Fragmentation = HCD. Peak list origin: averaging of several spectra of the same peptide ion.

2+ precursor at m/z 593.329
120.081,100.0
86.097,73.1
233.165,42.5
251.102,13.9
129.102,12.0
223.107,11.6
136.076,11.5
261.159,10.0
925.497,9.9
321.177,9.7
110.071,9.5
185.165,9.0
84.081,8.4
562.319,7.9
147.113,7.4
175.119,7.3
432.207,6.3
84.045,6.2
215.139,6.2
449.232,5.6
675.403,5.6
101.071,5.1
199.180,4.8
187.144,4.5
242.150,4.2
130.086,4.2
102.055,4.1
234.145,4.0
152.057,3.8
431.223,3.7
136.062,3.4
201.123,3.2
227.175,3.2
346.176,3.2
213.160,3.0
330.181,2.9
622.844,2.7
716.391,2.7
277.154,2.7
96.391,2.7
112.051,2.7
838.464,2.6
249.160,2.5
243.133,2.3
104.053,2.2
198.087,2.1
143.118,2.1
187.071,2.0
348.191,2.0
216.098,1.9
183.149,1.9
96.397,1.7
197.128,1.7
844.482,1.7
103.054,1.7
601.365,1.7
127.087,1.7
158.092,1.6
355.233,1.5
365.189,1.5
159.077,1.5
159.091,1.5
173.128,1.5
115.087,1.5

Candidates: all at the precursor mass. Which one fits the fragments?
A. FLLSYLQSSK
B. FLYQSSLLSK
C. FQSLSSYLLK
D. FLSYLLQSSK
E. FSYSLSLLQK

D, peptide FLSYLLQSSK.

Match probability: 0.99
Explained peaks: 84.045 -> immonium Q-NH3, 84.081 -> immonium K-NH3, 86.097 -> immonium L/I, 101.071 -> immonium Q, 120.081 -> immonium F, 129.102 -> y1-H2O, 130.086 -> y1-NH3, 136.076 -> immonium Y, 147.113 -> y1, 173.128 -> internal-LS-CO, 198.087 -> internal-QS-H2O, 199.180 -> internal-LL-CO, 201.123 -> internal-LS, 216.098 -> internal-QS, 223.107 -> internal-SY-CO, 227.175 -> internal-LL, 233.165 -> a2, 234.145 -> y2, 242.150 -> internal-LQ, 249.160 -> internal-YL-CO, 251.102 -> internal-SY, 261.159 -> b2, 277.154 -> internal-YL, 321.177 -> y3, 330.181 -> b3-H2O, 348.191 -> b3, 355.233 -> internal-LLQ, 431.223 -> y4-H2O, 432.207 -> y4-NH3, 449.232 -> y4, 562.319 -> y5, 675.403 -> y6, 838.464 -> y7, 925.497 -> y8